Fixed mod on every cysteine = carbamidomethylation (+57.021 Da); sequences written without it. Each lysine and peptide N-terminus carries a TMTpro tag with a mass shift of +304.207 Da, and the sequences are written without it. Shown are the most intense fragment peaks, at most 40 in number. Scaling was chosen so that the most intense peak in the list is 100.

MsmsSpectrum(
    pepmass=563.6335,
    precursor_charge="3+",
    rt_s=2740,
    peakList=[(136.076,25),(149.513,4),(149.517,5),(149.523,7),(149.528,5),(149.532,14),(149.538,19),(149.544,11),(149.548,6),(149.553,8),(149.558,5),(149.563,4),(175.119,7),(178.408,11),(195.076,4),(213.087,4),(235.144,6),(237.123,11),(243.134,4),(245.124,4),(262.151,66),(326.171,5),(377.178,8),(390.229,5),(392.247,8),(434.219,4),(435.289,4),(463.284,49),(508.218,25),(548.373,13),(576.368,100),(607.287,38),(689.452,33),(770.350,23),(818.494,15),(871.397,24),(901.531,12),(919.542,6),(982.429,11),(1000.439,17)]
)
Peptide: SAIIETYVMDSR
Probability: 99%
Chemical formula: C67[13C]7H122N16[15N]2O24S | Mass error: +0.7 ppm | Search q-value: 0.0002 | Organism: Homo sapiens | Order taken from the database: none
Peaks accounted for: [(136.076, "imm. Y"), (175.119, "y1"), (243.134, "IE internal"), (245.124, "y2-NH3"), (262.151, "y2"), (377.178, "y3"), (392.247, "b1"), (435.289, "a2"), (463.284, "b2"), (508.218, "y4"), (548.373, "a3"), (576.368, "b3"), (607.287, "y5"), (689.452, "b4"), (770.350, "y6"), (818.494, "b5"), (871.397, "y7"), (901.531, "b6-H2O"), (919.542, "b6"), (982.429, "y8-H2O"), (1000.439, "y8")]

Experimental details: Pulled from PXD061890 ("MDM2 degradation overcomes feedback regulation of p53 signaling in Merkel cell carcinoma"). The sample was taken from Homo sapiens. Cells lysed in 8 M urea/EPPS, reduced (TCEP), alkylated (iodoacetamide), methanol-chloroform precipitated, trypsin digested, TMT labelled and fractionated; analysed on Orbitrap Fusion Lumos. The protein sample was treated with trypsin for digestion. These are HCD spectra acquired on Orbitrap Fusion Lumos.